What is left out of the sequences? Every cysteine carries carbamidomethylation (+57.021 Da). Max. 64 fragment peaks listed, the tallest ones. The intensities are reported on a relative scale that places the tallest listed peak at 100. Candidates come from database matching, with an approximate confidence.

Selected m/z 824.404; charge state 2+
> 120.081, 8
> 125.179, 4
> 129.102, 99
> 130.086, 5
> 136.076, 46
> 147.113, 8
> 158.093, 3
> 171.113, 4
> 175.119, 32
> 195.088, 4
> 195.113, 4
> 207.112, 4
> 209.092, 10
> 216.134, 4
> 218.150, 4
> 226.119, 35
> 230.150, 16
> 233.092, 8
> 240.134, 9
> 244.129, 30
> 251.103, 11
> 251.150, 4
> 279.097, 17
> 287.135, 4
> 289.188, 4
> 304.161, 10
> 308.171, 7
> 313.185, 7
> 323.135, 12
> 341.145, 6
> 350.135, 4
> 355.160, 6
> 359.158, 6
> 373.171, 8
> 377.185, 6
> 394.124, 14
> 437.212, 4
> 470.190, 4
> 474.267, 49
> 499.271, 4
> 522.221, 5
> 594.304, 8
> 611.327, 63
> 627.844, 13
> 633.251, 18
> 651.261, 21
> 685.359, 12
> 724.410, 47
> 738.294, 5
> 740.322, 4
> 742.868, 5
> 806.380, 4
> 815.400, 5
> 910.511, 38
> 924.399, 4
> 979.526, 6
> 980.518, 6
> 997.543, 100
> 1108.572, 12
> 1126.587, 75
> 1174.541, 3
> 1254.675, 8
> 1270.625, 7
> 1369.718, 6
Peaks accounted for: Y immonium 136.076; y(1)-NH3+ 158.093; int(GI) 171.113; y(1)+ 175.119; int(HG) 195.088; int(DK-CO) 216.134; int(DK) 244.129; a(2)+ 251.103; int(IH) 251.150; b(2)+ 279.097; y(2)-NH3+ 287.135; y(2)+ 304.161; int(IHG) 308.171; int(DKE-H2O) 355.160; int(DDK) 359.158; int(DKE) 373.171; b(3)+ 394.124; int(HGIE) 437.212; y(4)+ 474.267; y(9)++ 499.271; b(4)+ 522.221; y(5)-NH3+ 594.304; y(5)+ 611.327; y(11)++ 627.844; b(5)-H2O+ 633.251; b(5)+ 651.261; y(12)++ 685.359; y(6)+ 724.410; b(6)+ 738.294; y(13)++ 742.868; prec-H2O++ 815.400; y(8)+ 910.511; b(8)+ 924.399; y(9)-H2O+ 979.526; y(9)-NH3+ 980.518; y(9)+ 997.543; y(10)-H2O+ 1108.572; y(10)+ 1126.587; b(10)+ 1174.541; y(11)+ 1254.675; y(12)+ 1369.718
Call: YDDKESSVIHGIER (confident)
Modified residues: none
Formula: C70H110N20O26
Calculated mass: 1646.7900 Da
Matched intensity: 73%
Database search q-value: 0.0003
From protein: Small ribosomal subunit protein uS8 (rpsH, Q73PL8)
Protein positions: 66-79
Taxon: Treponema denticola
Measured neutral mass: 1646.793 Da
Order not fixed by the main ion series: S7-V8, G11-I12

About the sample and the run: Species sampled: Treponema denticola ATCC 35405. Recorded for this sample: strain: ATCC 35405. The digesting enzyme was trypsin. The measurements used Q Exactive as the mass spectrometer and HCD for fragmentation.